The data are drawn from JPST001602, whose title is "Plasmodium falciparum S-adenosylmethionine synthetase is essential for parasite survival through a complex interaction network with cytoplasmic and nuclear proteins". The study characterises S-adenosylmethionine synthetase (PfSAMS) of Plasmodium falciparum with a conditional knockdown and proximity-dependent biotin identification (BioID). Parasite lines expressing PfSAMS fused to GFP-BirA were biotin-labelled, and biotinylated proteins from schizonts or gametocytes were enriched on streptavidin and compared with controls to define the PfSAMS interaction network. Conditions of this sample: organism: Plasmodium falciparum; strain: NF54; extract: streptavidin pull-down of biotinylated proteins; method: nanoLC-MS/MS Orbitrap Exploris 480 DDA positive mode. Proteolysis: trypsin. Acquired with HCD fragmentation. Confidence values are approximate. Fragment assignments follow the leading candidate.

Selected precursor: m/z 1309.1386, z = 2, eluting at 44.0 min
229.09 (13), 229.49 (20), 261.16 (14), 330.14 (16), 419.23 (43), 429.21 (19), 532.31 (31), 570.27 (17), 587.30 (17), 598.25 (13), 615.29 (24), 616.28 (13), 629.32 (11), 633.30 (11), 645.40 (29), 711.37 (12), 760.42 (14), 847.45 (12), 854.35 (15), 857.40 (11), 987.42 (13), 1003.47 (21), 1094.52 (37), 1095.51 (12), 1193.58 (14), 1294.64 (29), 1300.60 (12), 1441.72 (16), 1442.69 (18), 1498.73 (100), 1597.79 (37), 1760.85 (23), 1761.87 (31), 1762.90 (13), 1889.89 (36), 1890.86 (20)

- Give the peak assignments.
  261.16 y2 +NK, 419.23 y4 +AS, 532.31 y5 +I, 645.40 y6 +I, 760.42 y7 +D, 847.45 y8 +S, 1094.52 y10 +SC(+57.02), 1193.58 y11 +V, 1294.64 y12 +T, 1498.73 y14 +GF, 1597.79 y15 +V, 1760.85 y16 +Y, 1889.89 y17 +E, 429.21 b4, 615.29 b5 +W, 587.30 a5, 229.09 int(NN), 330.14 int(TNN)

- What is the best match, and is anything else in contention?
  VTNNWLEYVGFTVSC(+57.02)SDIIASNK 99%

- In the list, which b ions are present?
  b4 and b5.